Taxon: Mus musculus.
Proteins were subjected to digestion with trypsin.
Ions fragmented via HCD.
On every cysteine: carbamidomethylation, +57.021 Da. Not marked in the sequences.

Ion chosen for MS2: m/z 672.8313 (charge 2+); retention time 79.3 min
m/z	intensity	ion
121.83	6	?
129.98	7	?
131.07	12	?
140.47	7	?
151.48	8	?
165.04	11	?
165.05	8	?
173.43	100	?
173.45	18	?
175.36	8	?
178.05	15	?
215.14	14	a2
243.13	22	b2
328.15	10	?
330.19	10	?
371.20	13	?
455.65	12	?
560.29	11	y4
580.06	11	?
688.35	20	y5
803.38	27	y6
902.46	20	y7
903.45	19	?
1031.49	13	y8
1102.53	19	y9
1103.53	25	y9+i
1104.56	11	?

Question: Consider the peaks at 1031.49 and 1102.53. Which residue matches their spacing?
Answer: A difference of 71.04 is observed; it matches alanine (A), residue mass 71.04.

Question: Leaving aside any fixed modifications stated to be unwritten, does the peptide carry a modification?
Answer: None.

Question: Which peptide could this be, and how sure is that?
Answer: LEAEVDQWQAR
Posterior probability: 0.99